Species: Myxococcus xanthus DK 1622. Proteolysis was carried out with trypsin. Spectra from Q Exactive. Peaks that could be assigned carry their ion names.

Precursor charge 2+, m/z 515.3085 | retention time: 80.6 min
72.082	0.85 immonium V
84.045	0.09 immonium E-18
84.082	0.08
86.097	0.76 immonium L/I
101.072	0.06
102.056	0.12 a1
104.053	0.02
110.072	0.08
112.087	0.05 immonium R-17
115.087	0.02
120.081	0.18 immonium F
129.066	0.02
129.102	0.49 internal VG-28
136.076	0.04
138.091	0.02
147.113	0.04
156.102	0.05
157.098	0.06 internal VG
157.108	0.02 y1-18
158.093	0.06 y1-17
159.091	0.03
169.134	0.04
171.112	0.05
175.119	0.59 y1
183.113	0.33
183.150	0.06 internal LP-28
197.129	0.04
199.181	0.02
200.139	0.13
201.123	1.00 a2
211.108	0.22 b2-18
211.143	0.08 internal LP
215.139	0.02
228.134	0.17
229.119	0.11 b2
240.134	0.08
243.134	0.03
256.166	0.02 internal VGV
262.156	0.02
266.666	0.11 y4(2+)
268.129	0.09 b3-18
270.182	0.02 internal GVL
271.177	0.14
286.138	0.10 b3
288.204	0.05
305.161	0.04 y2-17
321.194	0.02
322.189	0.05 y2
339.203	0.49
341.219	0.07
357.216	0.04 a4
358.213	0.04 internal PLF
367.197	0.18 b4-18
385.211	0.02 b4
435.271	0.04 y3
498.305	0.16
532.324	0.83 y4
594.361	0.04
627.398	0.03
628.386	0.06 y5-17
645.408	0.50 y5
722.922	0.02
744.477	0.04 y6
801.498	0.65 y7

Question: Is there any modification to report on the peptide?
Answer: No, none.

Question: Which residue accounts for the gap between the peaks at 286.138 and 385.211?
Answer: The interval measures 99.073 and matches valine (V), residue mass 99.068.

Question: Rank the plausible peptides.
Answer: EVGVLPLFR - 99%